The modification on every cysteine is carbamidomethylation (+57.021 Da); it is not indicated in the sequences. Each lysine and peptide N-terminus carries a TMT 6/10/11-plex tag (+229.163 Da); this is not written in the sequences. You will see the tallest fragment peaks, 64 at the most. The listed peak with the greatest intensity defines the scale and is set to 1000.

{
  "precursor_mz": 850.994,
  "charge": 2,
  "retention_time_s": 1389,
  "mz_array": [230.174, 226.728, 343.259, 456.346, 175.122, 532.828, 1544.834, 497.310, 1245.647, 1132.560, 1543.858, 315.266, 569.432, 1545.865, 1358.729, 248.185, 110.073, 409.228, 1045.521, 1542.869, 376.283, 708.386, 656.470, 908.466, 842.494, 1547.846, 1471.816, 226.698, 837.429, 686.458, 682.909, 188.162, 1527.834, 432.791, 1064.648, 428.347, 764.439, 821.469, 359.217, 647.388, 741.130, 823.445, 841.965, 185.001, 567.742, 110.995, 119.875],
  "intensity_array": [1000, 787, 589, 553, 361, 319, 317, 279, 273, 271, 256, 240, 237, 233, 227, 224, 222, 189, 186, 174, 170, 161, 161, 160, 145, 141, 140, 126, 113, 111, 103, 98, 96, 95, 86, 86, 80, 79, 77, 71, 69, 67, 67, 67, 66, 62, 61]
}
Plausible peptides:
1. LLISHAEAVEAYR: secure
Modifications: only the fixed ones | Elemental formula: C74[13C]4H126N19[15N]O22 | Theoretical neutral mass: 1699.9460 Da | Bond coverage: 10 of 12 | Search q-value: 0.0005 | Neutral mass: 1699.973 Da | Residues the ladder does not order: V9-E10, A11-Y12
Marked peaks:
175.12 → y1
409.23 → y3
708.39 → y6
837.43 → y7
908.47 → y8
1045.52 → y9
1132.56 → y10
1245.65 → y11
1358.73 → y12
343.26 → b1
456.35 → b2
569.43 → b3
656.47 → b4
432.79 → b6^2
497.31 → b7^2
1064.65 → b8
532.83 → b8^2
315.27 → a1
428.35 → a2
842.49 → parent-NH3^2
110.07 → imm. H
230.17 → intact tag

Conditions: Material from Arabidopsis thaliana was analysed. Sample conditions: material: whole seedlings. Proteolysis: trypsin. Setup: Q Exactive, HCD.